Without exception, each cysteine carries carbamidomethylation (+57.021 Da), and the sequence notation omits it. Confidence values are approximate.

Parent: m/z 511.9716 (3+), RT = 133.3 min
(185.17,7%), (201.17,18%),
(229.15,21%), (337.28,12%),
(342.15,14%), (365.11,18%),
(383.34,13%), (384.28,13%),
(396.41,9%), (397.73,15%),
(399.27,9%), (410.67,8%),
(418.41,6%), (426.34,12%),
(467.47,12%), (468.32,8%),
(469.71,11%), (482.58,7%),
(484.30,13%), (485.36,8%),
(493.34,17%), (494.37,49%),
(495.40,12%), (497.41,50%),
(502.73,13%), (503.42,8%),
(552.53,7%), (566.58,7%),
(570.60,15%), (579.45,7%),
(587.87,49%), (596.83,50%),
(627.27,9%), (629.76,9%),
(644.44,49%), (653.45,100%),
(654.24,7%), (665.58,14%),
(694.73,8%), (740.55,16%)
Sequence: DILPILEGSVIQTK[Label:13C(6)15N(2)] (near certain)
Modified residues: a heavy SILAC label on K14
Formula: C63[13C]6H120N14[15N]2O22
Monoisotopic mass: 1532.8905 Da
Matched intensity: 54%
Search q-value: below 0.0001
Species: Staphylococcus aureus
Annotated peaks:
201.17  a2
229.15  b2
342.15  b3 or y6^2+
384.28  y3
397.73  b7^2+
426.34  b8^2+ or y8-H2O^2+
469.71  b9^2+
497.41  y4
552.53  b5
579.45  y5-NH3
596.83  y11^2+
644.44  y12-H2O^2+
653.45  y12^2+
665.58  b6
740.55  y7

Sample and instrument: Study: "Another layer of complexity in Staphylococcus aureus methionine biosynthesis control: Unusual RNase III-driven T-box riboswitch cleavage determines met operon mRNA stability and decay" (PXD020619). The sample was obtained from Staphylococcus aureus subsp. aureus str. Newman. The proteins were cleaved with trypsin. Method used for fragmentation: CID. Fragments were measured at unit resolution, so match them within 0.5 m/z.